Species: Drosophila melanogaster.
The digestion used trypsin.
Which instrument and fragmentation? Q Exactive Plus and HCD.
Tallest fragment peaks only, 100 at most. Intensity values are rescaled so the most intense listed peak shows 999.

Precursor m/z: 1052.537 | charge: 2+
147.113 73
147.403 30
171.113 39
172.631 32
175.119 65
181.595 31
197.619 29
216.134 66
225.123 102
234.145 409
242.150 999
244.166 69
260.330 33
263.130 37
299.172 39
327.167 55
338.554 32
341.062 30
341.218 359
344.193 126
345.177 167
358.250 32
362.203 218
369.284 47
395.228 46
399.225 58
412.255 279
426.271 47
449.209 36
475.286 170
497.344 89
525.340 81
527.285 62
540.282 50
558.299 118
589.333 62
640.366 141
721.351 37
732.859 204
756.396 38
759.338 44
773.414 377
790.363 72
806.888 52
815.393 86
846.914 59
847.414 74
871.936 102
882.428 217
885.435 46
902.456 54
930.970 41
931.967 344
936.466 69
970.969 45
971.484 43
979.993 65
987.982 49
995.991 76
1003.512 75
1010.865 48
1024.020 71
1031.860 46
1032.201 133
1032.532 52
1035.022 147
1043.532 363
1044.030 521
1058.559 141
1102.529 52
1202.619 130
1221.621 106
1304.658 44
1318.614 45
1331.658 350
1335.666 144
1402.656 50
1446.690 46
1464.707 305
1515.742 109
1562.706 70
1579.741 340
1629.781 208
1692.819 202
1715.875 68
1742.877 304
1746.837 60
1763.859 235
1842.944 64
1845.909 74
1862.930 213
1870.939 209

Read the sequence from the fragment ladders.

The precursor appears at m/z 1052.537 with charge 2+; its neutral mass is 2103.059 Da.

y series read C-terminus first; origin at water plus a proton (19.018):
y1 147.113: +128.095 = K
y2 234.145: +87.032 = S
y3 362.203: +128.058 = Q
y4 475.286: +113.083 = L/I
y5 589.333: +114.047 = N
y7 773.414: +184.081 = tentatively P + S, order unknown
y8 902.456: +129.042 = E
y9 1058.559: +156.103 = R
y10 1221.621: +163.062 = Y
y11 1335.666: +114.045 = N
y12 1464.707: +129.041 = E
y13 1579.741: +115.034 = D
y14 1692.819: +113.078 = L/I
y15 1763.859: +71.040 = A
y16 1862.930: +99.071 = V
From: last y ion; to: whole peptide (MH+); difference: 241.14 = tentatively L/I + Q, order unknown

From a start of one proton (1.007), the b ions read from the N-terminal end:
b2 242.150: +241.143 = tentatively L/I + Q, order unknown
b3 341.218: +99.068 = V
b4 412.255: +71.037 = A
b5 525.340: +113.085 = L/I
b6 640.366: +115.026 = D
b? 1202.619: +562.253 = an unread stretch
b? 1331.658: +129.039 = E
b? 1515.742: +184.084 = tentatively P + S, order unknown
b? 1629.781: +114.039 = N
b? 1742.877: +113.096 = L/I
b? 1870.939: +128.062 = Q
Remainder from the last b ion to MH+ minus water: 215.12 = tentatively K + S, order unknown

Partial sequence: <gap 241.143>VALDENYRE<gap 184.084>NLQSK. L is written for L/I.

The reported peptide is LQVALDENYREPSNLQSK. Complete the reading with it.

Gap 241.143 -> LQ (241.143)
Gap 184.084 -> PS (184.085)
Its calculated mass is 2103.060 Da, and the precursor gives 2103.059.

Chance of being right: 0.99
Ions assigned: y1 147.113 | VA internal 171.113 | y2-H2O 216.134 | b2-NH3 225.123 | y2 234.145 | b2 242.150 | QVA internal 299.172 | b3 341.218 | y3-H2O 344.193 | y3-NH3 345.177 | y3 362.203 | b4-NH3 395.228 | VALD internal 399.225 | b4 412.255 | y4 475.286 | a5 497.344 | b5 525.340 | y5 589.333 | b6 640.366 | y12++ 732.859 | y7-NH3 756.396 | y7 773.414 | b14-NH3++ 806.888 | b14++ 815.393 | y14++ 846.914 | y14++ 13C 847.414 | b15++ 871.936 | y15++ 882.428 | y8-NH3 885.435 | y8 902.456 | y16++ 931.967 | b17-NH3++ 970.969 | y17++ 995.991 | parent-H2O++ 1043.532 | parent-NH3++ 1044.030 | y9 1058.559 | b10 1202.619 | y10 1221.621 | b11 1331.658 | y11 1335.666 | y12-H2O 1446.690 | y12 1464.707 | b13 1515.742 | y13-NH3 1562.706 | y13 1579.741 | b14 1629.781 | y14 1692.819 | b15 1742.877 | y15-NH3 1746.837 | y15 1763.859 | a16 1842.944 | y16-NH3 1845.909 | y16 1862.930 | b16 1870.939